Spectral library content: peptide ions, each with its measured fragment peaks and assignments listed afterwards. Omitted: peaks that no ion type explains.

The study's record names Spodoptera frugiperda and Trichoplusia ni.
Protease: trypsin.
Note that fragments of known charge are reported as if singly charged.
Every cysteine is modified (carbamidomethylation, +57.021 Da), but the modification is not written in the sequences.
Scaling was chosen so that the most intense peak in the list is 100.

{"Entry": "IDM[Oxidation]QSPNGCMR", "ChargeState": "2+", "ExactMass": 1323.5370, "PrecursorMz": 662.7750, "ms2": [[133.043,3,"immonium C(cam)"],[158.092,2,"y1-NH3"],[175.119,14,"y1"],[198.088,2,"internal QS-H2O"],[201.124,5,"a2"],[212.103,5,"internal PN"],[216.098,4,"internal QS"],[229.118,10,"b2"],[263.070,17,"internal DM[Oxidation]"],[276.101,12,"internal M[Oxidation]Q"],[299.135,3,"internal SPN"],[306.160,6,"y2"],[312.154,3,"b3-CH4SO"],[363.133,6,"internal M[Oxidation]QS"],[376.152,9,"b3"],[391.127,6,"internal DM[Oxidation]Q"],[449.164,2,"y3-NH3"],[478.160,3,"internal DM[Oxidation]QS"],[523.211,10,"y4"],[620.226,4,"y5-NH3"],[637.254,7,"y5"],[717.280,10,"y6-NH3"],[734.307,100,"y6"],[803.327,4,"y7-H2O"],[804.316,4,"y7-NH3"],[821.338,49,"y7"],[931.387,3,"y8-H2O"],[932.372,13,"y8-NH3"],[949.397,21,"y8"],[1032.435,5,"y9-CH4SO"],[1147.463,7,"y10-CH4SO"],[1211.459,2,"y10"]]}
Probability: 0.99

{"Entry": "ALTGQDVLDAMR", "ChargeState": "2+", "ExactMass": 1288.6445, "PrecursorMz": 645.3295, "ms2": [[131.082,5,"internal TG-CO"],[157.134,100,"a2"],[158.092,7,"y1-NH3"],[159.077,16,"internal TG"],[175.119,42,"y1"],[185.129,55,"b2"],[186.088,9,"internal GQ"],[187.144,9,"internal LT-CO"],[197.129,5,"internal LT-H2O"],[215.139,12,"internal LT"],[244.093,11,"internal QD"],[286.176,10,"b3"],[287.137,13,"internal TGQ"],[289.137,7,"y2-NH3"],[301.114,8,"internal GQD"],[306.159,7,"y2"],[377.196,66,"y3"],[402.162,11,"internal TGQD"],[492.224,32,"y4"],[605.308,54,"y5"],[704.376,46,"y6"],[819.403,59,"y7"],[929.455,12,"y8-H2O"],[930.435,10,"y8-NH3"],[947.461,15,"y8"],[987.461,6,"y9-NH3"],[1004.483,53,"y9"],[1087.516,8,"y10-H2O"],[1105.531,46,"y10"]]}
Probability: 0.99

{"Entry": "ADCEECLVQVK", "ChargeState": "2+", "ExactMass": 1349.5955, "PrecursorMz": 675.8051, "ms2": [[129.102,45,"y1-H2O"],[130.086,41,"y1-NH3"],[133.043,100,"immonium C(cam)"],[147.113,72,"y1"],[159.077,22,"a2"],[185.165,6,"internal LV-CO"],[187.071,27,"b2"],[200.140,7,"internal VQ-CO"],[213.159,7,"internal LV"],[228.134,23,"internal VQ"],[246.127,8,"internal CL-CO"],[246.181,42,"y2"],[262.086,18,"internal CE-CO"],[274.122,17,"internal CL"],[276.064,18,"internal DC"],[290.081,37,"internal CE"],[341.218,8,"internal LVQ"],[347.102,25,"b3"],[356.229,31,"y3-H2O"],[357.212,45,"y3-NH3"],[373.190,13,"internal CLV"],[374.239,41,"y3"],[385.151,12,"internal ECL-H2O"],[401.112,19,"internal CEE-H2O"],[403.164,11,"internal ECL"],[419.123,24,"internal CEE"],[473.308,38,"y4"],[501.250,8,"internal CLVQ"],[502.236,7,"internal ECLV"],[586.392,18,"y5"],[746.422,40,"y6"],[857.457,12,"y7-H2O"],[875.465,45,"y7"],[986.499,8,"y8-H2O"],[1004.509,25,"y8"],[1164.543,7,"y9"]]}
Probability: 0.99

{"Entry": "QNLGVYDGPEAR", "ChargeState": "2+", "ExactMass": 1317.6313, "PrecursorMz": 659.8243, "ms2": [[136.076,12,"immonium Y"],[175.119,32,"y1"],[225.098,31,"b2-H2O"],[226.082,19,"b2-NH3"],[243.108,26,"b2"],[246.153,22,"y2"],[338.182,7,"b3-H2O"],[339.166,25,"b3-NH3"],[396.185,21,"b4-NH3"],[512.242,6,"y5-NH3"],[529.272,100,"y5"],[644.297,18,"y6"],[807.361,48,"y7"],[906.429,11,"y8"],[963.451,39,"y9"],[1076.534,18,"y10"]]}
Probability: 0.99